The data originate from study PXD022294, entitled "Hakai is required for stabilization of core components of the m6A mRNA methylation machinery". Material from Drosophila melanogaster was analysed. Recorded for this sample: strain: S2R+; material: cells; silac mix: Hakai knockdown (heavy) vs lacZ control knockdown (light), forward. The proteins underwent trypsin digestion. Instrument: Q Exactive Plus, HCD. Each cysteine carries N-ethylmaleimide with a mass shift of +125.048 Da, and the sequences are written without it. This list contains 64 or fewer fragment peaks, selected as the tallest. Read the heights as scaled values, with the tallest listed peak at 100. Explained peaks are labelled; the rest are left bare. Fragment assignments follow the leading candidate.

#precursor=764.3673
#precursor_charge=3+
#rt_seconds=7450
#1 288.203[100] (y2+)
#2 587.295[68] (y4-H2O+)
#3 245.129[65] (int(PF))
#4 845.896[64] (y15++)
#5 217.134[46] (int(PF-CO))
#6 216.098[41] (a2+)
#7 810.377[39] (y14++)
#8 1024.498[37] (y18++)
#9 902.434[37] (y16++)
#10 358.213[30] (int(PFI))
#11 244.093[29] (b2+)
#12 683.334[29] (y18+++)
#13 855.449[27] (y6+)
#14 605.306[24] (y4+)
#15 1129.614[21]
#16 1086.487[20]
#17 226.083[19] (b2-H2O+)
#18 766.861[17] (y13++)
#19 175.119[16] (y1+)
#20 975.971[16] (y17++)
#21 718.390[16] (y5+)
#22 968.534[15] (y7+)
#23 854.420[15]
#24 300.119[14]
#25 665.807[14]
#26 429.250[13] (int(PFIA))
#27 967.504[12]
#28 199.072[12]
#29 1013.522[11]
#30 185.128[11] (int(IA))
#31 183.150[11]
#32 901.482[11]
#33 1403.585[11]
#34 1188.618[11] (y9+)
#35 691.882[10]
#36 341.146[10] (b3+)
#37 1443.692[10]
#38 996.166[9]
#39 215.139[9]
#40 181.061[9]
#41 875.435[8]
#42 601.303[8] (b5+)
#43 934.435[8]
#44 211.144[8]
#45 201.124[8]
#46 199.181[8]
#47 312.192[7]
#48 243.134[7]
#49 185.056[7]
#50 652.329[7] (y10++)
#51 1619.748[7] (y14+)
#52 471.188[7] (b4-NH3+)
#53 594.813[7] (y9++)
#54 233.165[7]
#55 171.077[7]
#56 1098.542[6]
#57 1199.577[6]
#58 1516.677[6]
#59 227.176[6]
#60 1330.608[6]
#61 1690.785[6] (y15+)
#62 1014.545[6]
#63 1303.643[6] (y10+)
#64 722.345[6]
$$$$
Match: NEPFIASGGDDGYLHIW(+15.99)DLR - more likely than not
Precursor neutral mass: 2290.080 Da